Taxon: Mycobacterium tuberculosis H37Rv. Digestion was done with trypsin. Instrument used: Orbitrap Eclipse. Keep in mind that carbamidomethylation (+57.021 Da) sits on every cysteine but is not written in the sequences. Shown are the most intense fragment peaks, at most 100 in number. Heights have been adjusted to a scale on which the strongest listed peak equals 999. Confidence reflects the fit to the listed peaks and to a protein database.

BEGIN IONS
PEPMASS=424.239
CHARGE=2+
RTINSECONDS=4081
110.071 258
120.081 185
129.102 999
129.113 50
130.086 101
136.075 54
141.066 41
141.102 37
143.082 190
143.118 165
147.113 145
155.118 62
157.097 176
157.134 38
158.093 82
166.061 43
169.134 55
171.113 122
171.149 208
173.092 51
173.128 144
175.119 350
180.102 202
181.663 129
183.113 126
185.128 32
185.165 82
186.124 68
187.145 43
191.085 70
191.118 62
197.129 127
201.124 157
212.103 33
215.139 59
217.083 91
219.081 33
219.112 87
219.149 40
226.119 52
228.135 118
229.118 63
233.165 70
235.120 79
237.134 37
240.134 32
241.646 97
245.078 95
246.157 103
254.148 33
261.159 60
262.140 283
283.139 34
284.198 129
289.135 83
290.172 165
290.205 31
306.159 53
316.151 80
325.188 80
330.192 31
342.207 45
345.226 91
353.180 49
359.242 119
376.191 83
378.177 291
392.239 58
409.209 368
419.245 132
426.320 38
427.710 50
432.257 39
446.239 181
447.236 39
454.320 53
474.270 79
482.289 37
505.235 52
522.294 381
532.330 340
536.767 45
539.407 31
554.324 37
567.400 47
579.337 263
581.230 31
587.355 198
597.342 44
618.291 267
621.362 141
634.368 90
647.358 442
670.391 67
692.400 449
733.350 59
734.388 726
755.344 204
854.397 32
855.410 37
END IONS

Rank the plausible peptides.
#1 LSDLLMR, probability 0.99

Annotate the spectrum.
175.119 = y1, 306.159 = y2, 419.245 = y3, 532.330 = y4, 647.358 = y5, 734.388 = y6, 201.124 = b2, 316.151 = b3, 158.093 = y1-NH3, 289.135 = y2-NH3, 183.113 = b2-H2O, 173.128 = a2, 129.113 = imm(R)
Probable second peptide in the scan: GVAVIFDK (2+), giving 147.113 = y1, 157.097 = b2, 228.135 = b3, 262.140 = y2, 409.209 = y3, 522.294 = y4, 587.355 = b6, 621.362 = y5, 692.400 = y6